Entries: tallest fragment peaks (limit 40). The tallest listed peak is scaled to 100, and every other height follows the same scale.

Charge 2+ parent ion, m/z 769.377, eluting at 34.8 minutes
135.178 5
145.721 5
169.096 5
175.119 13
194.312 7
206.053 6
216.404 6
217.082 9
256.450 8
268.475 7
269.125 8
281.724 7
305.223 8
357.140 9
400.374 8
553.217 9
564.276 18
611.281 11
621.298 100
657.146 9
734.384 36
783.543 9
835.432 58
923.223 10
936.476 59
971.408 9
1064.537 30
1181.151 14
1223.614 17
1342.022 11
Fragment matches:
- 169.096: b2-H2O
- 175.119: y1
- 217.082: internal SE
- 564.276: y4
- 621.298: y5
- 734.384: y6
- 835.432: y7
- 936.476: y8
- 1064.537: y9
Likeliest peptide: VSEGTQTTIGPYER
Probability: 99%
Modifications: none | Molecular formula: C65H104N18O25 | Monoisotopic mass: 1536.7420 Da | Bonds covered: 7 of 13 | Protein match: Ubiquinone biosynthesis protein UbiU (ubiU, A0A2K8U6S2) | Organism: Candidatus Thiodictyon | Observed mass: 1536.739 Da

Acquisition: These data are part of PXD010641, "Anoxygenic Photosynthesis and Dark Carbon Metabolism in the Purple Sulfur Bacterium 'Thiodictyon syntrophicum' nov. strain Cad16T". Material from Candidatus Thiodictyon syntrophicum str. Cad16 was analysed. Experimental condition: strain: Cad16T; genome: GCA_002813775.1; material: cells from in situ dialysis bag culture; medium: autotrophic Pfennig's medium II; setting: Lake Cadagno chemocline, in situ. The digest was prepared with trypsin. For these measurements the instrument was Q Exactive and fragmentation was done by HCD.